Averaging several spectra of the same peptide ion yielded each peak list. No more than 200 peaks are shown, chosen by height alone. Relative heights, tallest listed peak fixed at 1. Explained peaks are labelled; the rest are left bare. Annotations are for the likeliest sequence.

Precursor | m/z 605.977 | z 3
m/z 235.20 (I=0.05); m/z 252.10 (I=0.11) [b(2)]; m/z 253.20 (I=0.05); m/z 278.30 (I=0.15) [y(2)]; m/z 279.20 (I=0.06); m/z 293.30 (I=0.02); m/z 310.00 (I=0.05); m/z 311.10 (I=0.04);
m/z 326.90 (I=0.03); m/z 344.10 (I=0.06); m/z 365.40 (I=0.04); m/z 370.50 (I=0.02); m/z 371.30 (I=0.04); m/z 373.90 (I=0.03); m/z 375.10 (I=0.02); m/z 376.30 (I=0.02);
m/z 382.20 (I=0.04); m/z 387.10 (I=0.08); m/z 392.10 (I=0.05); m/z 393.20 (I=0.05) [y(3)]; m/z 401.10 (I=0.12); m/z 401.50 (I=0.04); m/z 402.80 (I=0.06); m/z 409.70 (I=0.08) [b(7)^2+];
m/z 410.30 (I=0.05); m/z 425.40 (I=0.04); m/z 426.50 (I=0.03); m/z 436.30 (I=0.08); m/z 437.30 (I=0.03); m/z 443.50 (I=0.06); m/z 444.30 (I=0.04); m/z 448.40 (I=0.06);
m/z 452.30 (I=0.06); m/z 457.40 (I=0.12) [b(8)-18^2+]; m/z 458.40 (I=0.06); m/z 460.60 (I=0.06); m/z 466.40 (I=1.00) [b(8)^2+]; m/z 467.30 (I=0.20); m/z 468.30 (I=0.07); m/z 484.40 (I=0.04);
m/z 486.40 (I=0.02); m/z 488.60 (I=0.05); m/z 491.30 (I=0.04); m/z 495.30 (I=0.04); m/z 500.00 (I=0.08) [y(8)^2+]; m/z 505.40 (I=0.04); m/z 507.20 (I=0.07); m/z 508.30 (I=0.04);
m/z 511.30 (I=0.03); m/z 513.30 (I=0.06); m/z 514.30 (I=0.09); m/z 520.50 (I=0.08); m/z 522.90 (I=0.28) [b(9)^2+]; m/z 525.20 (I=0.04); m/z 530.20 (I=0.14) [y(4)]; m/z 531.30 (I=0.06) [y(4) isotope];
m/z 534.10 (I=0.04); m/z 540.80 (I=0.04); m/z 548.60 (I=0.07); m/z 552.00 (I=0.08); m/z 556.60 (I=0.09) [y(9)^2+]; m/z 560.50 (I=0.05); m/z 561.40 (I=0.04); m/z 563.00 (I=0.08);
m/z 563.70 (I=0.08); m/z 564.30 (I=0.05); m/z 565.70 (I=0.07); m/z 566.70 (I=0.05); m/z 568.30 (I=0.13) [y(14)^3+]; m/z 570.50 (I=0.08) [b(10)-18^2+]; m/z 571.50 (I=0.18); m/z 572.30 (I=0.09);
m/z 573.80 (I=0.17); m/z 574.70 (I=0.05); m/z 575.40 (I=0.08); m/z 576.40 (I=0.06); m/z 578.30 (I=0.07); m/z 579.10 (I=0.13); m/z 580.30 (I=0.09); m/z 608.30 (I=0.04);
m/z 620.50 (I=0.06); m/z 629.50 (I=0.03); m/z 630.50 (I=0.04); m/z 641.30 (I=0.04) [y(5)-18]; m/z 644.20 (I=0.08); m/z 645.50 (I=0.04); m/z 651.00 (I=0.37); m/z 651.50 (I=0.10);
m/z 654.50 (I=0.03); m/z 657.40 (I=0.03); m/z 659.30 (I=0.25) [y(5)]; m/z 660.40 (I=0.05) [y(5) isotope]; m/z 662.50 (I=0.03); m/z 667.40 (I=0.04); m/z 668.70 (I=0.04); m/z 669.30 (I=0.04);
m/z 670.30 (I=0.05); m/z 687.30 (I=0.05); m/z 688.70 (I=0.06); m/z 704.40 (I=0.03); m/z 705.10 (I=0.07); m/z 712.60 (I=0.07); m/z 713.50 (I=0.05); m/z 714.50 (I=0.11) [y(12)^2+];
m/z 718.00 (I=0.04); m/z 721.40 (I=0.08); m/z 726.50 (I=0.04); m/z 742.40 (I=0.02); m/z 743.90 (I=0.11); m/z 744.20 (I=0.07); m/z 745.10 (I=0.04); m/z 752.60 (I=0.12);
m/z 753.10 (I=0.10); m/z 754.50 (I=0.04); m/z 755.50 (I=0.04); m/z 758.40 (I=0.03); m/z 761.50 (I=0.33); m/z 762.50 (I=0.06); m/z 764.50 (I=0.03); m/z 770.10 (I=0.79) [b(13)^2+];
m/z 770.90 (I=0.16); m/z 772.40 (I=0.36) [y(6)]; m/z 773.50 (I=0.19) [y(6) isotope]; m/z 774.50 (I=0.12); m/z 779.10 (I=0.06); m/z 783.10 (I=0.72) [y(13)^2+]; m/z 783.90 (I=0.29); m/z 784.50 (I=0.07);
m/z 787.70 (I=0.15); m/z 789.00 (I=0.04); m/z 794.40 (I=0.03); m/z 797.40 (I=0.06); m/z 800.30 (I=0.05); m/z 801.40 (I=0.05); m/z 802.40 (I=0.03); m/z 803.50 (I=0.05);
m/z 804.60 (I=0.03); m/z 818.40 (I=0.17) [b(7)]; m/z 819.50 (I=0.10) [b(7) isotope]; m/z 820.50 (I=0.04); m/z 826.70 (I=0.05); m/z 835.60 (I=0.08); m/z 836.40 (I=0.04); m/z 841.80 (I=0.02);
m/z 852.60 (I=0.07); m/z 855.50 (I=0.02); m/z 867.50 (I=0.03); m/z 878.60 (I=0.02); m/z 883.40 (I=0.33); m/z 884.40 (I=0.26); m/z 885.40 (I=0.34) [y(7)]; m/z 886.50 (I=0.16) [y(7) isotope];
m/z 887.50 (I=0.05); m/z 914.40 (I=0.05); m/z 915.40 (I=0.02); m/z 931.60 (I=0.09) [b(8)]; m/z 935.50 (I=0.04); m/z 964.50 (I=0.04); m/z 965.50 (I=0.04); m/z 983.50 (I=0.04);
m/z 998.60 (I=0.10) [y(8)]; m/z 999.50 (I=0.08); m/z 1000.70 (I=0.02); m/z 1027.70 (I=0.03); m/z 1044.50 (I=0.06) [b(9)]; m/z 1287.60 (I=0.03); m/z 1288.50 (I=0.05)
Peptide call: NHHNTTILLIEHDMK
Match probability: 0.99
Matched intensity: 40%; Backbone bonds with an ion: 11 of 14; Protein match: High-affinity branched-chain amino acid transport ATP-binding protein LivG (livG, P0A9S7); Residues: 201-215; Species: Escherichia coli

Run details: The biological material was derived from Escherichia coli. MS2 fragmentation method: CID. Fragment masses are of low resolution, good to about 0.5 m/z.